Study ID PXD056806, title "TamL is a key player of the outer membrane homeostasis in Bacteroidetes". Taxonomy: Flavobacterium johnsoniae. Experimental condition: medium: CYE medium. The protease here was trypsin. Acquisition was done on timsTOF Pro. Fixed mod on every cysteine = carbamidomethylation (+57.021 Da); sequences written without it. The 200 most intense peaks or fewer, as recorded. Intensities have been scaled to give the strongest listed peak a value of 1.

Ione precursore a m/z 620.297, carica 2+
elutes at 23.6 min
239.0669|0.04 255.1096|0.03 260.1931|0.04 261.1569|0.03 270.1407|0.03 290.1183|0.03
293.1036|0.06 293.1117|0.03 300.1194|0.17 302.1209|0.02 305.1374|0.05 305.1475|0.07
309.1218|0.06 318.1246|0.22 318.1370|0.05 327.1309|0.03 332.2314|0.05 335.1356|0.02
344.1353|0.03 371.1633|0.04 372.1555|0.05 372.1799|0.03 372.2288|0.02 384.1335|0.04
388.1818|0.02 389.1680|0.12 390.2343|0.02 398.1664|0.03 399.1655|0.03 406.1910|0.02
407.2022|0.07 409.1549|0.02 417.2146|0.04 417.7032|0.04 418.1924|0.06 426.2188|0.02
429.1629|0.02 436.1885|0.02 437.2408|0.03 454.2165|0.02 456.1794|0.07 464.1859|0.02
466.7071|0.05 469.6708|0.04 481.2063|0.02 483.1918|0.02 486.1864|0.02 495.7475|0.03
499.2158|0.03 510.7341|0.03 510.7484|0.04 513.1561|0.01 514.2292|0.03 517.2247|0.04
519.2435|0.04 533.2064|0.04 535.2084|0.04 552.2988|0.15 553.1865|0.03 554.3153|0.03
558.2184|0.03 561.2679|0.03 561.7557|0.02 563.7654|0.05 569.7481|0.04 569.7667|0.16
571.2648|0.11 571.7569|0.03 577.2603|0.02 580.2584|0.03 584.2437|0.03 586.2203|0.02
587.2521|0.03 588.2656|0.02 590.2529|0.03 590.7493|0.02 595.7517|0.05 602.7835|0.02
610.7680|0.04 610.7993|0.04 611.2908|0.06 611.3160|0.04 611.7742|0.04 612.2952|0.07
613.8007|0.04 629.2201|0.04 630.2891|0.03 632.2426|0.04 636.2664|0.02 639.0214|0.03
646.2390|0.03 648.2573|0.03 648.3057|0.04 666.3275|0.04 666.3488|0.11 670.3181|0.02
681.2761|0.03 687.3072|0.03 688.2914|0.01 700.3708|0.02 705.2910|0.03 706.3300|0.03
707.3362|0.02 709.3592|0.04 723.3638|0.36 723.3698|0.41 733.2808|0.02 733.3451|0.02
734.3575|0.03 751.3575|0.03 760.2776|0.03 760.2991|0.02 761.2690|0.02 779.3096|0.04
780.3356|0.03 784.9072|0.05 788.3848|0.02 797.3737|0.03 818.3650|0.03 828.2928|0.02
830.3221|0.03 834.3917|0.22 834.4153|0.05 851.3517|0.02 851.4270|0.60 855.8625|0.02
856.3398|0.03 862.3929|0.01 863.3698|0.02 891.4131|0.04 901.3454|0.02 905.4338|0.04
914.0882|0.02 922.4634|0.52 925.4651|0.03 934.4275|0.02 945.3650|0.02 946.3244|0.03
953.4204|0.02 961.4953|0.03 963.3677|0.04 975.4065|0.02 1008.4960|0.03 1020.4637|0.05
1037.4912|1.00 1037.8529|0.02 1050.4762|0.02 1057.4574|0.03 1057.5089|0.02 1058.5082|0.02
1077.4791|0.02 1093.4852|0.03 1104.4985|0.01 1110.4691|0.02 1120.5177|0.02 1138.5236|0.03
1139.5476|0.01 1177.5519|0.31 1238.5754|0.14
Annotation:
260.1931: y(2) +IK
552.2988: y(4) +YE
666.3488: y(5) +N
723.3698: y(6) +G
851.4270: y(7) +Q
426.2188: y(7) 2+
922.4634: y(8) +A
1037.4912: y(9) +D
519.2435: y(9) 2+
1138.5236: y(10) +T
569.7667: y(10) 2+
318.1246: b(3) +TTD
389.1680: b(4) +A
517.2247: b(5) +Q
688.2914: b(7) +GN
851.3517: b(8) +Y
1093.4852: b(10) +EI
706.3300: y(6)-NH3
834.3917: y(7)-NH3
417.2146: y(7)-H2O 2+
417.7032: y(7)-NH3 2+
905.4338: y(8)-NH3
1020.4637: y(9)-NH3
510.7341: y(9)-NH3 2+
1120.5177: y(10)-H2O
561.2679: y(10)-NH3 2+
300.1194: b(3)-H2O
371.1633: b(4)-H2O
499.2158: b(5)-H2O
963.3677: b(9)-NH3
611.2908: precursor-H2O 2+
293.1117: int. YE
335.1356: int. GNY
707.3362: y(6)-NH3 isotope
Ranking:
  TTDAQGNYEIK: 99%
PTMs: none | Calculated mass: 1238.5779 Da | Backbone bonds with an ion: 10 of 10 | Residues whose order the peaks leave open: none